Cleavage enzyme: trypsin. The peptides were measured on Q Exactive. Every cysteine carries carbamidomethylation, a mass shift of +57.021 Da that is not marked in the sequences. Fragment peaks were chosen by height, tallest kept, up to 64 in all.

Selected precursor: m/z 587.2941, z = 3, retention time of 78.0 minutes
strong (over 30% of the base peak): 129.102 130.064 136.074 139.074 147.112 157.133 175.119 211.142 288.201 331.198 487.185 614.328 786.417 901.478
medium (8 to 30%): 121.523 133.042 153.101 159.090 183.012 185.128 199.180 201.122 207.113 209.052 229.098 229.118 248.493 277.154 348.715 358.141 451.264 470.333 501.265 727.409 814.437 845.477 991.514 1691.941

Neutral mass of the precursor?
1758.860 Da, from (m/z − 1.00728) × 3.

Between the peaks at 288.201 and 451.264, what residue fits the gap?
Between the peaks lies a gap of 163.063, matching tyrosine (Y), for which the residue mass is 163.063.

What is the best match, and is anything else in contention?
MKPMEEISSLYYLR, probability 0.99

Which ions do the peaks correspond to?
y4 614.328
y1 175.119
y2 288.201
int. PMEE 487.185
imm. Y 136.074
y7 901.478
y6 814.437
y5 727.409
y3 451.264
int. PME 358.141

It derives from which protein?
Homoserine dehydrogenase (hom, A0A0K2GJN8), residues 345 to 358.

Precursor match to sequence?
Error in ppm: -4.5 (calculated m/z 587.2968).

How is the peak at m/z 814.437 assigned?
The signal at m/z 814.437 is annotated y6: the last 6 residues (SLYYLR), charge 1+.

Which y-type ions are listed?
y1, y2, y3, y4, y5, y6 and y7.